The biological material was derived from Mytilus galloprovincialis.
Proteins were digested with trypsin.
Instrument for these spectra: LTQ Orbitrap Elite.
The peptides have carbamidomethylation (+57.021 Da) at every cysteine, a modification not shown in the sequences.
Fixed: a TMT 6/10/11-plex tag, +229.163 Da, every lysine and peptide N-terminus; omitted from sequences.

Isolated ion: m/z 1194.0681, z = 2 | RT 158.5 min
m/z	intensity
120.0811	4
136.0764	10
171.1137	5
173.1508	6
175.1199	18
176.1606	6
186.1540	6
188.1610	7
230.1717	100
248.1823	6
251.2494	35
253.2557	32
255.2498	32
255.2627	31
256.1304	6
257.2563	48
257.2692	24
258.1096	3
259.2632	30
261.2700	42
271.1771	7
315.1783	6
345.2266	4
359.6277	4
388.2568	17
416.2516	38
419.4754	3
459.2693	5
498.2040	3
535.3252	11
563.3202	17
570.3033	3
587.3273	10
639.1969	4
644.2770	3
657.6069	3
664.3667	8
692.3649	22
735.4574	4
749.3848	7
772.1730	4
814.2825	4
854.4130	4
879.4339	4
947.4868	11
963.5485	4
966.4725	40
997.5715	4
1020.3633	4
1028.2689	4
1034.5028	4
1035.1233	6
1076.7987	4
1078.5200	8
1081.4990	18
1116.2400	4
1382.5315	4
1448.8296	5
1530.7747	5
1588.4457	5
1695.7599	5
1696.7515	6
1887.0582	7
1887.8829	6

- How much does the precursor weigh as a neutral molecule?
  2386.122 Da, which is the difference m/z − 1.00728 multiplied by 2.

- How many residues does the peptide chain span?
  Length: 18 residues.

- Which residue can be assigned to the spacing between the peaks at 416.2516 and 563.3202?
  Subtraction gives 147.0686, which matches the residue mass of phenylalanine (F) (147.0684).

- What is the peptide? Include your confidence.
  {"WFEGPTMIDDSYEQNGIR": "very strong, 99%"}

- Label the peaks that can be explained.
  {"imm(F)": 120.0811, "imm(Y)": 136.0764, "y1": 175.1199, "tag ion": 230.1717, "int GPT": 256.1304, "y2-NH3": 271.1771, "y3": 345.2266, "a1": 388.2568, "b1": 416.2516, "y4": 459.2693, "a2": 535.3252, "b2": 563.3202, "y5-NH3": 570.3033, "y5": 587.3273, "a3": 664.3667, "b3": 692.3649, "b4": 749.3848, "y7": 879.4339, "b6": 947.4868, "y8": 966.4725, "b7": 1078.5200, "y9": 1081.4990, "y15": 1695.7599, "y15 13C": 1696.7515}